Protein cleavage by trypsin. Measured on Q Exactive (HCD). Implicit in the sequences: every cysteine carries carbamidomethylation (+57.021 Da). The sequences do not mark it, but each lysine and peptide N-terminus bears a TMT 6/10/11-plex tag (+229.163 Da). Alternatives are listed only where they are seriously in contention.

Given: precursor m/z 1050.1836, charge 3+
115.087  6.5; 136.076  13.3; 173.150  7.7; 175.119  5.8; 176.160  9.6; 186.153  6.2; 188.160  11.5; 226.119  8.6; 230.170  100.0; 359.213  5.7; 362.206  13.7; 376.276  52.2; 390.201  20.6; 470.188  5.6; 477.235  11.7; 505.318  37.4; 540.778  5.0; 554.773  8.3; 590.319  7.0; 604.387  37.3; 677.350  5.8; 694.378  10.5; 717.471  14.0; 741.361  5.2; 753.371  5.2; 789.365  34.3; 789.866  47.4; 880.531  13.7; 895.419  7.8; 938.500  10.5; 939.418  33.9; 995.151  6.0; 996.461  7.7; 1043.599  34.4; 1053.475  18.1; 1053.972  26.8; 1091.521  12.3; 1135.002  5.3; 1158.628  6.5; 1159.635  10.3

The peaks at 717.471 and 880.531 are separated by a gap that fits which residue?
A residue mass of 163.063, that of tyrosine (Y), matches the observed gap of 163.060.

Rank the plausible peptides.
#1 CSLSW[Dioxidation]GRPQEDGGADIDYYIVEK [0.90]

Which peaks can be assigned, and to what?
376.276,y1
505.318,y2
604.387,y3
717.471,y4
880.531,y5
1043.599,y6
1158.628,y7
390.201,b1
477.235,b2
590.319,b3
677.350,b4
895.419,b5
554.773,b7 2+
789.365,b11 2+
939.418,b15 2+
1053.475,b17 2+
1135.002,b18 2+
1091.521,b7-NH3
362.206,a1
226.119,int PQ
470.188,int PQED
136.076,imm(Y)
230.170,cleaved tag
789.866,b11 2+ isotope
1053.972,b17 2+ isotope

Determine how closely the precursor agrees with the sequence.
The calculated value is m/z 1050.1814, and the resulting error is +2.1 ppm.